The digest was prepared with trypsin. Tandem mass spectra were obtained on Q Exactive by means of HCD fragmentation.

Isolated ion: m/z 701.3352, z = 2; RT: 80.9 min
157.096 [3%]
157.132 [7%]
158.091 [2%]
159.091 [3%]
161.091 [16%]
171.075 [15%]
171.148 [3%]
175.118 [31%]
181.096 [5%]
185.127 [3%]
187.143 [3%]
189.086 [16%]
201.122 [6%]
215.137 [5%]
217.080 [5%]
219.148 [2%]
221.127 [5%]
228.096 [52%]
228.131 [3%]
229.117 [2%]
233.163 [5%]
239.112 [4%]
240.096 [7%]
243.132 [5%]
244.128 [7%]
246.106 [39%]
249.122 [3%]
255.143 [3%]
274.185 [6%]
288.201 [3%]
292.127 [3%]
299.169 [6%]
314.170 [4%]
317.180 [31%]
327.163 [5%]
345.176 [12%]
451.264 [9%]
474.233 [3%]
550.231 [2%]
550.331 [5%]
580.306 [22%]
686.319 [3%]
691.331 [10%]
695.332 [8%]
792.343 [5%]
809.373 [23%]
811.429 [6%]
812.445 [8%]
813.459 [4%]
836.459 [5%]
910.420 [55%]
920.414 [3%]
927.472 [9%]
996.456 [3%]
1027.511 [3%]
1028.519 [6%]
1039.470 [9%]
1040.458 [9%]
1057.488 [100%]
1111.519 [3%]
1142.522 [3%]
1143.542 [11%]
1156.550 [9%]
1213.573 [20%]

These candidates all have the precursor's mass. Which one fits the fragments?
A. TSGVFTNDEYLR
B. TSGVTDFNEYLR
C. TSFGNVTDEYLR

Option: A; peptide: TSGVFTNDEYLR.

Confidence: 0.99
Peak annotations: 175.118: y1, 288.201: y2, 451.264: y3, 580.306: y4, 695.332: y5, 809.373: y6, 910.420: y7, 1057.488: y8, 1156.550: y9, 1213.573: y10, 189.086: b2, 246.106: b3, 345.176: b4, 158.091: y1-NH3, 792.343: y6-NH3, 1039.470: y8-H2O, 1040.458: y8-NH3, 171.075: b2-H2O, 228.096: b3-H2O, 327.163: b4-H2O, 474.233: b5-H2O, 161.091: a2, 317.180: a4, 157.096: internal-GV, 221.127: internal-FT-CO, 244.128: internal-SGV, 249.122: internal-FT